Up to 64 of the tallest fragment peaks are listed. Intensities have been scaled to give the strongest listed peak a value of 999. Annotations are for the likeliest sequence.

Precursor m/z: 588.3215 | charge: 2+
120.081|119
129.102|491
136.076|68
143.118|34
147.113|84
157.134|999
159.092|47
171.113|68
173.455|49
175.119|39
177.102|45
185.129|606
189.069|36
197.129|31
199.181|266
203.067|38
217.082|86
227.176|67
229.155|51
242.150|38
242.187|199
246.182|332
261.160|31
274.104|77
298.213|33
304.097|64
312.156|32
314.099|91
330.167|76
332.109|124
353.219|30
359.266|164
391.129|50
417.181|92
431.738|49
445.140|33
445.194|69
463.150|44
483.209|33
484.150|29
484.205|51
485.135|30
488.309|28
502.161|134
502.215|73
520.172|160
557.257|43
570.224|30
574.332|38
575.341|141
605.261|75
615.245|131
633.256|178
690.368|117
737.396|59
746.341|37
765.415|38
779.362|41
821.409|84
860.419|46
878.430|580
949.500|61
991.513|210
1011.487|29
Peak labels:
  246.182 y2 +KV
  359.266 y3 +L
  488.309 y4 +E
  575.341 y5 +S
  690.368 y6 +D
  821.409 y7 +M
  878.430 y8 +G
  991.513 y9 +I
  185.129 b2 +AL
  298.213 b3 +I
  229.155 y2-NH3
  860.419 y8-H2O
  157.134 a2
  143.118 int(IG-CO)
  171.113 int(IG)
  189.069 int(GM)
  199.181 int(LI-CO)
  203.067 int(DS)
  217.082 int(SE)
  227.176 int(LI)
  242.187 int(LK)
  304.097 int(GMD)
  312.156 int(SEL-H2O)
  314.099 int(DSE-H2O)
  330.167 int(SEL)
  332.109 int(DSE)
  391.129 int(GMDS)
  417.181 int(IGMD)
  445.194 int(DSEL)
  463.150 int(MDSE)
Peptide candidates: {"ALIGMDSELKV": "99%"}
PTMs: none
Formula: C51H90N12O17S
Calculated mass: 1174.6268 Da
Matched intensity: 66%
Backbone bonds with an ion: 8 of 10
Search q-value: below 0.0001
Taxon: Fusobacterium nucleatum
Precursor neutral mass: 1174.628 Da

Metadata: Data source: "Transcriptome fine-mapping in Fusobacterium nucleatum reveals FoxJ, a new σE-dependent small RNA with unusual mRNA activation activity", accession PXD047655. Taxonomy: Fusobacterium nucleatum subsp. nucleatum ATCC 23726. The sample: strain: ATCC 23726; material: cells; genome: NZ_CP028109.1. Proteins were subjected to digestion with trypsin. The spectra come from Orbitrap Fusion, and fragmentation was by HCD.